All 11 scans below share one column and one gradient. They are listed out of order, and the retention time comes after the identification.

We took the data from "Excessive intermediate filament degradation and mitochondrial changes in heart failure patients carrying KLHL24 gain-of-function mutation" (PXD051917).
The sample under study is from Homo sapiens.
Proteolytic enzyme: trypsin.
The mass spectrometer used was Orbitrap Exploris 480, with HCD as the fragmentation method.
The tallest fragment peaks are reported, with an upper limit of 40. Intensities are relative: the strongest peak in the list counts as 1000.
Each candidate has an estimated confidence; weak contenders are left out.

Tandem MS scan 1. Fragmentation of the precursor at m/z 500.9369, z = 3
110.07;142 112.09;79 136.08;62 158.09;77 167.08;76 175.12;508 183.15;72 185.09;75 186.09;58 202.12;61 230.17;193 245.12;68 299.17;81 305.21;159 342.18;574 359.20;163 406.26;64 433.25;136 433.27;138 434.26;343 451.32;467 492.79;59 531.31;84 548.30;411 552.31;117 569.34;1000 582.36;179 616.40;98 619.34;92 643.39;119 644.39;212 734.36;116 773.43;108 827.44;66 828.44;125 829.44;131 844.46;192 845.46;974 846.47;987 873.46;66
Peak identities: y1 +K(+304.21) at 451.32; y2 +M at 582.36; b1 +(+304.21)-Q at 433.27; b2 +D at 548.30; b3 +A at 619.34; b4 +D at 734.36; intact tag at 305.21
Interpretation: (+304.21)-QDADGQMK(+304.21) (very strong, 99%)
RT (min): 56.4

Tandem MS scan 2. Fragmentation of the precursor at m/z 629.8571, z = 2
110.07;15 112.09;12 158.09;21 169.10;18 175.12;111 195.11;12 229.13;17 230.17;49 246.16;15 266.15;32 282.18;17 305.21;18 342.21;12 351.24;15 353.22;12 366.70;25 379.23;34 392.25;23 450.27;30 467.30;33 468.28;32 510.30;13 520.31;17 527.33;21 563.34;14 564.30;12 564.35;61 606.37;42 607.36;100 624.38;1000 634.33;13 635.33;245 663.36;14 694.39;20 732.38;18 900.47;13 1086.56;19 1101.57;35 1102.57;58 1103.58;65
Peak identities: y1 +R at 175.12; y2 +A at 246.16; y5 +PAL at 527.33; y6 +P at 624.38; b1 +(+304.21)-S at 392.25; b2 +Q at 520.31; b3 +D at 635.33; b4 +P at 732.38; b6 +PA at 900.47; y1-17 at 158.09; y2-17 at 229.13; y3-17 at 342.21; y5-17 at 510.30; y6-17 at 607.36; int PA at 169.10; int PP at 195.11; int PPA at 266.15; int PAL at 282.18; int PALA at 353.22; int PPAL at 379.23; int PPALA at 450.27; immonium R-17 at 112.09; intact tag at 305.21
Interpretation: (+304.21)-SQDPPALAR (very strong, 99%)
RT (min): 58.5

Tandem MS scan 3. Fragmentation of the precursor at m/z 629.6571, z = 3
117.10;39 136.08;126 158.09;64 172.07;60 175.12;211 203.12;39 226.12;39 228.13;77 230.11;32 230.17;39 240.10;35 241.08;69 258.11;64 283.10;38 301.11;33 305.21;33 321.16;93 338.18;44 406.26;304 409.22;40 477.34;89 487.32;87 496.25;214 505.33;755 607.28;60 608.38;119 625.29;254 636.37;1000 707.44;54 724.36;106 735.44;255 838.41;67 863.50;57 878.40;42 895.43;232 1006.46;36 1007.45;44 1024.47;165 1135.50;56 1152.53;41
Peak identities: y1 +R at 175.12; y2 +Y at 338.18; y3 +A at 409.22; y4 +S at 496.25; y5 +E at 625.29; y6 +V at 724.36; y7 +N at 838.41; y8 +G at 895.43; y9 +E at 1024.47; y10 +Q at 1152.53; b1 +(+304.21)-T at 406.26; b2 +V at 505.33; b3 +M at 636.37; b4 +V at 735.44; b5 +Q at 863.50; y1-17 at 158.09; y2-17 at 321.16; y5-18 at 607.28; y8-17 at 878.40; y9-18 at 1006.46; y9-17 at 1007.45; y10-17 at 1135.50; b2-18 at 487.32; a2 at 477.34; a3 at 608.38; a4 at 707.44; int GN at 172.07; int VQ at 228.13; int QE-28 at 230.11; int QE-18 at 240.10; int QE at 258.11; int EGN-18 at 283.10; int EGN at 301.11; immonium Y at 136.08; intact tag at 305.21
Interpretation: (+304.21)-TVMVQEGNVESAYR (very strong, 99%)
RT (min): 78.8

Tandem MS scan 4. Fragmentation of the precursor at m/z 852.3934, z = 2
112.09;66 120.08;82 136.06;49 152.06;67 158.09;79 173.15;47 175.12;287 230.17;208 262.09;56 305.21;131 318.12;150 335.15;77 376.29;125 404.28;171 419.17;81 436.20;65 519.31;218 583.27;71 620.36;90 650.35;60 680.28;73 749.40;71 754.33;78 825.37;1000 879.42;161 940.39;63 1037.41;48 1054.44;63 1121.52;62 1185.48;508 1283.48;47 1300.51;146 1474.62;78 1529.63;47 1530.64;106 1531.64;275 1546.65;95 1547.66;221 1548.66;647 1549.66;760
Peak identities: y1 +R at 175.12; y2 +C(+57.02) at 335.15; y3 +T at 436.20; y4 +F at 583.27; y6 +GN at 754.33; y7 +A at 825.37; y8 +D at 940.39; y9 +N at 1054.44; y10 +M at 1185.48; y11 +D at 1300.51; b1 +(+304.21)-V at 404.28; b2 +D at 519.31; b3 +M at 650.35; b5 +ND at 879.42; b8 +AGN at 1121.52; y1-17 at 158.09; y2-17 at 318.12; y3-17 at 419.17; y5-17 at 680.28; y9-17 at 1037.41; y11-17 at 1283.48; a1 at 376.29; int TC(+57.02) at 262.09; immonium R-17 at 112.09; immonium F at 120.08; intact tag at 305.21
Interpretation: (+304.21)-VDMNDAGNFTC(+57.02)R (very strong, 99%)
RT (min): 78.2

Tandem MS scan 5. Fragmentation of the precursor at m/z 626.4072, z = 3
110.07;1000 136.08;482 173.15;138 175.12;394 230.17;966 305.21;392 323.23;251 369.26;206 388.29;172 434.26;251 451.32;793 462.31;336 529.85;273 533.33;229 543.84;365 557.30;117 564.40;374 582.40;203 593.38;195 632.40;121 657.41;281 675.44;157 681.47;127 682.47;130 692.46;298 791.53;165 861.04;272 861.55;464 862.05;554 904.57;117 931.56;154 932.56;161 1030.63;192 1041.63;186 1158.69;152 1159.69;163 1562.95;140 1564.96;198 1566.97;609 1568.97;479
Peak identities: y1 +K(+304.21) at 451.32; y2 +L at 564.40; y3 +Q at 692.46; y4 +V at 791.53; y6 +SY at 1041.63; b1^2 +(+304.21)-K(+304.21) at 369.26; b3^2 +VS at 462.31; b4^2 +Y at 543.84; b5^2 +V at 593.38; b6^2 +Q at 657.41; y3-17 at 675.44; immonium Y at 136.08; intact tag at 305.21
Interpretation: (+304.21)-K(+304.21)VSYVQLK(+304.21) (very strong, 99%)
RT (min): 86.2

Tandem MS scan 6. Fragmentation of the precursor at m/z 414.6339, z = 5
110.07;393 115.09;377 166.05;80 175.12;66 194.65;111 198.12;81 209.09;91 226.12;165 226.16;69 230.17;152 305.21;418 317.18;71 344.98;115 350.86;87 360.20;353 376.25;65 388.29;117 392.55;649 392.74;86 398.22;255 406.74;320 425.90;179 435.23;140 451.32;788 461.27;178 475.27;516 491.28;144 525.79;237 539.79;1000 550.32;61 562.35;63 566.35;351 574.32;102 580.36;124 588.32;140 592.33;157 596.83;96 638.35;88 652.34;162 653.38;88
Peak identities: y1 +K(+304.21) at 451.32; y1^2 at 226.16; y2 +D at 566.35; y3 +S at 653.38; b4^2 at 406.74; b5^2 +H at 475.27; b5^3 at 317.18; b6^2 +E at 539.79; b6^3 at 360.20; b7^2 +P at 588.32; b7^3 at 392.55; b8^2 +Q at 652.34; b8^3 at 435.23; b4-17^2 at 398.22; int PQ-28 at 198.12; int PQ at 226.12; immonium H at 110.07; intact tag at 305.21
Interpretation: (+304.21)-DRVHHEPQLSDK(+304.21) (very strong, 99%)
RT (min): 52.2

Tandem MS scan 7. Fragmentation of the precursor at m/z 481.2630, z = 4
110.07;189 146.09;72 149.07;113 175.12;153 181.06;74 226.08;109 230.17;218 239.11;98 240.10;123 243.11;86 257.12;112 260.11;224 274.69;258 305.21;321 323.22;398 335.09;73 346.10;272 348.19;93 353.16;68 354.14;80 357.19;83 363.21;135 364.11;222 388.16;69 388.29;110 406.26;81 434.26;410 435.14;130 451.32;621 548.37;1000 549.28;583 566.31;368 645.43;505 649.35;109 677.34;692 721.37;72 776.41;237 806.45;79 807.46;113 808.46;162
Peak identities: y1 +K(+304.21) at 451.32; y2 +P at 548.37; y2^2 at 274.69; y3 +P at 645.43; y3^2 at 323.22; b1 +(+304.21)-E at 434.26; b2 +D at 549.28; b3 +Q at 677.34; b4 +V at 776.41; a1 at 406.26; a3 at 649.35; int QN at 243.11; int QQ at 257.12; int MQ at 260.11; int MQQ at 388.16; intact tag at 305.21
Interpretation: (+304.21)-EDQVMQQNPPK(+304.21) (very strong, 99%)
RT (min): 69.1

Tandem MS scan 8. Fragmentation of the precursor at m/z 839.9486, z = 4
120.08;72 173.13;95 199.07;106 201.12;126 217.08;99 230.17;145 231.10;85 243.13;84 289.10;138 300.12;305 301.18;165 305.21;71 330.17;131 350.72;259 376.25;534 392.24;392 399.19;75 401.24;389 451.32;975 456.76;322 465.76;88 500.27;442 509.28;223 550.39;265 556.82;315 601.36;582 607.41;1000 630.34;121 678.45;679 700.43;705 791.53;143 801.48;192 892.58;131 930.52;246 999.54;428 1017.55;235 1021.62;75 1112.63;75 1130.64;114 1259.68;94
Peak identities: y1 +K(+304.21) at 451.32; y2 +V at 550.39; y3 +G at 607.41; y4 +A at 678.45; y5 +L at 791.53; y6 +T at 892.58; y7 +E at 1021.62; b1 +(+304.21)-A at 376.25; b3 +PQ at 601.36; b4 +V at 700.43; b5 +T at 801.48; b6 +E at 930.52; b7 +S at 1017.55; b8 +I at 1130.64; b9 +E at 1259.68; b7-18 at 999.54; b8-18 at 1112.63; int VT-28 at 173.13; int ES-18 at 199.07; int VT at 201.12; int ES at 217.08; int TE at 231.10; int IE at 243.13; int C(+57.02)Q at 289.10; int VTE at 330.17; intact tag at 305.21
Interpretation: (+304.21)-APQVTESIESSELVTTC(+57.02)QAETLAGVK(+304.21) (very strong, 99%)
RT (min): 116.1

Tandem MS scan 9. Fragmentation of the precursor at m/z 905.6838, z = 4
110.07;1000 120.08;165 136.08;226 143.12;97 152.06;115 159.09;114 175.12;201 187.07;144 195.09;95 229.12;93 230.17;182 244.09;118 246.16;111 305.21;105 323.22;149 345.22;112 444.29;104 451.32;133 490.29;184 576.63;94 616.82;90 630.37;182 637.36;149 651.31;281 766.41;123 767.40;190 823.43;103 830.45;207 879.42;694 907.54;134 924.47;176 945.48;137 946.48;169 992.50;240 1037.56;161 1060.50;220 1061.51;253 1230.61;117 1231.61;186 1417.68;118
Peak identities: y1 +R at 175.12; y2 +A at 246.16; y3 +V at 345.22; y4 +V at 444.29; y5 +W at 630.37; y7 +AE at 830.45; y8 +D at 945.48; y9 +D at 1060.50; y11 +GI at 1230.61; b3 +(+304.21)-GGA at 490.29; b4 +F at 637.36; b5 +E at 766.41; b6 +G at 823.43; b7 +T at 924.47; b8 +L at 1037.56; int EG at 187.07; int HG at 195.09; int ID at 229.12; int GEG at 244.09; immonium H at 110.07; immonium F at 120.08; immonium Y at 136.08; immonium W at 159.09; intact tag at 305.21; y9 iso1 at 1061.51
Interpretation: (+304.21)-GGAFEGTLHGPFGHGYGEGAGEGIDDAEWVVAR (very strong, 99%)
RT (min): 106.1

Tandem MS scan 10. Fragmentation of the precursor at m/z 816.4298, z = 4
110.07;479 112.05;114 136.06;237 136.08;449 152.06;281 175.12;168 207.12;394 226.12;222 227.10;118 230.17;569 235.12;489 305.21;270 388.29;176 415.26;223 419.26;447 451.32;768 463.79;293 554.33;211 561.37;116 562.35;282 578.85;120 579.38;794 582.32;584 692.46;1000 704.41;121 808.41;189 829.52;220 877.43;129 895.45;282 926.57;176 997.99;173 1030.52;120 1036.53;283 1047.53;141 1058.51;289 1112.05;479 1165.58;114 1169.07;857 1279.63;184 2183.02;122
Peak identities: y1 +K(+304.21) at 451.32; y2 +Q at 579.38; y3 +L at 692.46; y4 +H at 829.52; y4^2 at 415.26; y5 +P at 926.57; y5^2 at 463.79; b1 +(+304.21)-N at 419.26; b2 +Y at 582.32; b4 +PE at 808.41; b5 +S at 895.45; b6 +Y at 1058.51; b14^2 at 997.99; b15^2 +V at 1047.53; b16^2 +E at 1112.05; b17^2 +N at 1169.07; y2-18 at 561.37; y2-17 at 562.35; b5-18 at 877.43; a2 at 554.33; a6 at 1030.52; int PH-28 at 207.12; int PQ at 226.12; int PE at 227.10; int PH at 235.12; immonium H at 110.07; immonium Y at 136.08; intact tag at 305.21
Interpretation: (+304.21)-NYPESYPQLPRDETVENPHLQK(+304.21) (very strong, 99%)
RT (min): 85.3

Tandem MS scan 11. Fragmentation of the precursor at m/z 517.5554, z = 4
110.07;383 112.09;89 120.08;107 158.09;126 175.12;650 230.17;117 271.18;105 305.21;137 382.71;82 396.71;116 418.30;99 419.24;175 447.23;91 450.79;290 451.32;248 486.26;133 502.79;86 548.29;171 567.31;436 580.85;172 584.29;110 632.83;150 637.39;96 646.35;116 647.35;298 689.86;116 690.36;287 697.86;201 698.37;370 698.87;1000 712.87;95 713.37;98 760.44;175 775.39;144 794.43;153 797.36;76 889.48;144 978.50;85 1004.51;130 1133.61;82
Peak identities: y1 +R at 175.12; y4 +TNG at 447.23; y5 +H at 584.29; y7 +PL at 794.43; b2^2 +(+304.21)-YK(+304.21) at 450.79; b4^2 +PY at 580.85; b5^2 +L at 637.39; y1-17 at 158.09; immonium H at 110.07; immonium R-17 at 112.09; intact tag at 305.21
Interpretation: (+304.21)-YK(+304.21)PYLPLHTNGR (very strong, 99%)
Further peaks fit a co-eluting peptide: (+304.21)-SRDEIVEMIR (3+), giving y3 at 419.24; y4 at 548.29; y5 at 647.35; y6 at 760.44; y7 at 889.48; y8 at 1004.51; b7 at 1133.61
RT (min): 82.4